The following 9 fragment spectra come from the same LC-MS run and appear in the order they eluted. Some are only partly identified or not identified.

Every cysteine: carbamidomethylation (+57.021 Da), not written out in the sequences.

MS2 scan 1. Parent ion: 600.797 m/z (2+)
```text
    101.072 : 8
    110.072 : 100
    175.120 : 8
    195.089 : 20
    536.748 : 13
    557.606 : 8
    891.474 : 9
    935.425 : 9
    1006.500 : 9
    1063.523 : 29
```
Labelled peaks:
y7: 891.47
y8: 1006.50
y9: 1063.52
b2: 195.09
immonium H: 110.07
Top hit: HGDTVRVECK - probable, 90%

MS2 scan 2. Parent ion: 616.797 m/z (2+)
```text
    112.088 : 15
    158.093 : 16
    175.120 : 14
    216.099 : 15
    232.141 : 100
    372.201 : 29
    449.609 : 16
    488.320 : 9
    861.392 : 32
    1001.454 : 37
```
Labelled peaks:
y1: 175.12
y2: 232.14
y8: 861.39
b2: 216.10
b3: 372.20
b9: 1001.45
y1-NH3: 158.09
immonium R-NH3: 112.09
Top hit: SQRPLCGSDGR - probable, 90%

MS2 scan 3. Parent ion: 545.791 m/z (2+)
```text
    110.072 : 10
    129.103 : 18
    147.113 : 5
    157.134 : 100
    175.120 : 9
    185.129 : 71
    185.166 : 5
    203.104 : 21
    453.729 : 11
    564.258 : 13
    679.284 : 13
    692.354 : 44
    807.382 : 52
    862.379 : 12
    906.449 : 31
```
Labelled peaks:
y1: 147.11
y6: 692.35
y7: 807.38
y8: 906.45
y8++: 453.73
b2: 185.13
y1-H2O: 129.10
a2: 157.13
Top hit: ALVDGCATRK - probable, 90%

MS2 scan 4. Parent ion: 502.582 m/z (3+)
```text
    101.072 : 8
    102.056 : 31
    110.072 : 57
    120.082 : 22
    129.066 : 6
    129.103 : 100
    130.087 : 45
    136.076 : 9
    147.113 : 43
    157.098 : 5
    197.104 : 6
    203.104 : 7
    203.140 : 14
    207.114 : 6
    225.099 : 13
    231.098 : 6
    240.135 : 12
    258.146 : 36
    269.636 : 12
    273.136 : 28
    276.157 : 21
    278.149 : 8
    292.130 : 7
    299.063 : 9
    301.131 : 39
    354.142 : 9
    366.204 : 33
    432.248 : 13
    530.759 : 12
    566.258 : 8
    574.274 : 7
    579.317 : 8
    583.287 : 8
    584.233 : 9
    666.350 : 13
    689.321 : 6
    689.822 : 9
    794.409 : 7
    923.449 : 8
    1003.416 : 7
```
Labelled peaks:
y1: 147.11
y2: 276.16
y4: 432.25
y5: 579.32
y6: 666.35
y7: 794.41
y8: 923.45
y9++: 530.76
y10++: 574.27
y12++: 689.32
b5: 583.29
b10++: 566.26
y1-H2O: 129.10
y1-NH3: 130.09
y2-H2O: 258.15
GV internal: 157.10
SH-CO internal: 197.10
TE-CO internal: 203.10
SH internal: 225.10
TE internal: 231.10
SFG internal: 292.13
ESH internal: 354.14
immonium Q: 101.07
immonium E: 102.06
immonium H: 110.07
immonium F: 120.08
y12++ M+1: 689.82
Top hit: KTESHEQSFGVEK - secure, 99%

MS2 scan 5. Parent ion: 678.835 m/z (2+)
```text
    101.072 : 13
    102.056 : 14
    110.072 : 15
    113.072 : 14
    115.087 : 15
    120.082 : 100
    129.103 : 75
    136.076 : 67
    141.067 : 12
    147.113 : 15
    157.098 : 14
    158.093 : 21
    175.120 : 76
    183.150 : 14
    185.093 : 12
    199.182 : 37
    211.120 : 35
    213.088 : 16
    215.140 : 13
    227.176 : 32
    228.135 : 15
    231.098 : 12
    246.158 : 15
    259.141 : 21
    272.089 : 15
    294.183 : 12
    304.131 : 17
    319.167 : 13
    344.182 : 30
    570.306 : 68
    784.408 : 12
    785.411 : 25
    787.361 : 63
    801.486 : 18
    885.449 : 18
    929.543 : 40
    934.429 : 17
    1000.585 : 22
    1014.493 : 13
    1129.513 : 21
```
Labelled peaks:
y1: 175.12
y4: 570.31
y7: 885.45
y8: 1014.49
y9: 1129.51
b7: 787.36
b8: 934.43
y1-NH3: 158.09
y2-NH3: 259.14
b2-NH3: 211.12
immonium E: 102.06
immonium F: 120.08
Top hit: ARDESLDFFTR - secure, 99%

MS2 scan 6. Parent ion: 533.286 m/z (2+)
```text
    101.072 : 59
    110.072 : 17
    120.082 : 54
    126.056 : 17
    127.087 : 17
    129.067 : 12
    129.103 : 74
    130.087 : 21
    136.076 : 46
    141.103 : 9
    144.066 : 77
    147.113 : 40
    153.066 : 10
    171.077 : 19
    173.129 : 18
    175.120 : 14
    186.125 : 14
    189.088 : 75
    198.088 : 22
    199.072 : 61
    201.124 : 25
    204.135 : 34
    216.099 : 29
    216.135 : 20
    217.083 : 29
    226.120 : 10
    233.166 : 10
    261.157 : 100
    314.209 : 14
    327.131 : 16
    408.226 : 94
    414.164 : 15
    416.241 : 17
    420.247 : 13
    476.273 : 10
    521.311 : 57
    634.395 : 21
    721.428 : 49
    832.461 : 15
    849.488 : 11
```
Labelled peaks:
y1: 147.11
y2: 204.14
y3: 261.16
y4: 408.23
y5: 521.31
y6: 634.40
y7: 721.43
y8: 849.49
b2: 217.08
y1-H2O: 129.10
y1-NH3: 130.09
y2-H2O: 186.13
y8-NH3: 832.46
y8-H2O++: 416.24
b2-H2O: 199.07
b3-H2O: 327.13
b4-H2O: 414.16
a2: 189.09
SI-CO internal: 173.13
QS-H2O internal: 198.09
SI internal: 201.12
QS internal: 216.10
SIL internal: 314.21
immonium Q: 101.07
immonium F: 120.08
Top hit: DTQSILFGGK - secure, 99%

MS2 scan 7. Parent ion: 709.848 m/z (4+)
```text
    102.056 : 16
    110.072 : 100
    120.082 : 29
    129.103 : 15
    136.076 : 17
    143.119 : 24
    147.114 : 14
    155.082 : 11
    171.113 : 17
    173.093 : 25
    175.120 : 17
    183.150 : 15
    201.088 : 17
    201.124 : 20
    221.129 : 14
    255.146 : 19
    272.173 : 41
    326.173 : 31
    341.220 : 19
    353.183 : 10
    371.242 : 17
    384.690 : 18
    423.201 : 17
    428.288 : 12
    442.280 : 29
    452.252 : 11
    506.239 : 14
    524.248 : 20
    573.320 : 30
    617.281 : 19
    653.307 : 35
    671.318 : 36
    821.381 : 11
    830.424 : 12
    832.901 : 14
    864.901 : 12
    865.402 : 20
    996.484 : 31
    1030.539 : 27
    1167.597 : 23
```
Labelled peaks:
y1: 175.12
y2: 272.17
y3: 371.24
y4: 442.28
y5: 573.32
b4: 423.20
b5: 524.25
b6: 671.32
b7++: 384.69
b9: 996.48
y2-NH3: 255.15
y8-CH4SO: 830.42
y10-CH4SO: 1030.54
y11-CH4SO: 1167.60
b5-H2O: 506.24
b6-H2O: 653.31
AV-CO internal: 143.12
AV internal: 171.11
LS internal: 201.12
PLD internal: 326.17
immonium H: 110.07
immonium F: 120.08
Top hit: GDIHTFPLDLSNSAHHSLSSM[Oxidation]MAVPR - probable, 85%

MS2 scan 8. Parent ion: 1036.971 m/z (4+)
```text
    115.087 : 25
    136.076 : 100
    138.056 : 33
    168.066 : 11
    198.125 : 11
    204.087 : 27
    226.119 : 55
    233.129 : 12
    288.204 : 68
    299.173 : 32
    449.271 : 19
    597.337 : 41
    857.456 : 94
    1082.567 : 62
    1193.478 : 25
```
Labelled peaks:
y2: 288.20
y5: 597.34
y5++: 299.17
y7: 857.46
y9: 1082.57
PQ-CO internal: 198.13
PQ internal: 226.12
immonium Y: 136.08
Top hit: DRHSCQAECSNELYTEPSGYVSSLEYPQPYPPDLR - uncertain, 60%

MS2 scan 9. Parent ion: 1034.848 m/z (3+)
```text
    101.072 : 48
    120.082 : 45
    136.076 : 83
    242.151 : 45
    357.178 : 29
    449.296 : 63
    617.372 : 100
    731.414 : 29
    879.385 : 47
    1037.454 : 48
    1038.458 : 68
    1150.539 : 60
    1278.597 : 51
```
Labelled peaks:
y5: 617.37
y6: 731.41
b7: 879.39
b9: 1037.45
b10: 1150.54
b11: 1278.60
LQ internal: 242.15
LQD internal: 357.18
immonium Q: 101.07
immonium F: 120.08
immonium Y: 136.08
Top hit: RIYEDSDSALQLQDFYQEVANPLLM[Oxidation]K - uncertain, 60%

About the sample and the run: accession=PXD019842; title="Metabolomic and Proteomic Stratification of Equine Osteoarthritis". The biological material was derived from Equus caballus. Conditions of this sample: material: synovial fluid; extract: ProteoMiner depleted. Protein cleavage by trypsin. Spectra from Q Exactive.